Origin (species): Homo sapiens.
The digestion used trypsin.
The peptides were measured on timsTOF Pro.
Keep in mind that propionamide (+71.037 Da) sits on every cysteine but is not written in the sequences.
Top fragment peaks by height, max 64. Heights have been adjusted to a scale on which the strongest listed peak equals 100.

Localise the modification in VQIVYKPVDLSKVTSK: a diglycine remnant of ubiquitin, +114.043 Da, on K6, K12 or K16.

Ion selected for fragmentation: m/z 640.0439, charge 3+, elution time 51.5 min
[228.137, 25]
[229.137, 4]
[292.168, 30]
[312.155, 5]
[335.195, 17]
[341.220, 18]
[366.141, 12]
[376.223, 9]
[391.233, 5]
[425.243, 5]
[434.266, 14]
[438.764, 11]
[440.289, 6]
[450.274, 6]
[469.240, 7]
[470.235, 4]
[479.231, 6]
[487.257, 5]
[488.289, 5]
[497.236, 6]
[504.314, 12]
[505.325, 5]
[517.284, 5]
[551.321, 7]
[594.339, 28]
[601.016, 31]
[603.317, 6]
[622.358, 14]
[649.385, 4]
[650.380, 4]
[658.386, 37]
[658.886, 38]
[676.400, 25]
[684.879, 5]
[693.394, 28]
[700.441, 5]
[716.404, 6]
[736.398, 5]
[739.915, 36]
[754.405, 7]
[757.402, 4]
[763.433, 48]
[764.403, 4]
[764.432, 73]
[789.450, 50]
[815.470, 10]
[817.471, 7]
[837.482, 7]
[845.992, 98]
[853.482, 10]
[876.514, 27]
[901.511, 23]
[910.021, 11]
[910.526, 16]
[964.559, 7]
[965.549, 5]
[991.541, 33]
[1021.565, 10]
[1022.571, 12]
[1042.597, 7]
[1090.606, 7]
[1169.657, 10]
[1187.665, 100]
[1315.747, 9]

The ion evidence from y3 at 335.195 and y4 at 434.266 matches a modified K12 and not a modification on K16. The ions y6 at 763.433, y8 at 991.541 and y10 at 1187.665 fit K12 and not K6. The peptide is VQIVYKPVDLSK[GG]VTSK; the site is K12.

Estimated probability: 90%
Assigned peaks: 228.137 b2; 292.168 internal-YK; 312.155 internal-PVD; 335.195 y3; 341.220 b3; 376.223 internal-IVY; 391.233 internal-VYK; 425.243 internal-PVDL; 434.266 y4; 438.764 y7++; 440.289 b4; 488.289 internal-VYKP; 594.339 y10++; 649.385 y11-H2O++; 658.386 y11++; 658.886 y11++ iso1; 676.400 y5; 739.915 y12++; 763.433 y6; 789.450 y13++; 837.482 y14-NH3++; 845.992 y14++; 876.514 y7; 901.511 y15-NH3++; 910.021 y15++; 910.526 b8-NH3; 991.541 y8; 1042.597 b9; 1090.606 y9; 1169.657 y10-H2O; 1187.665 y10; 1315.747 y11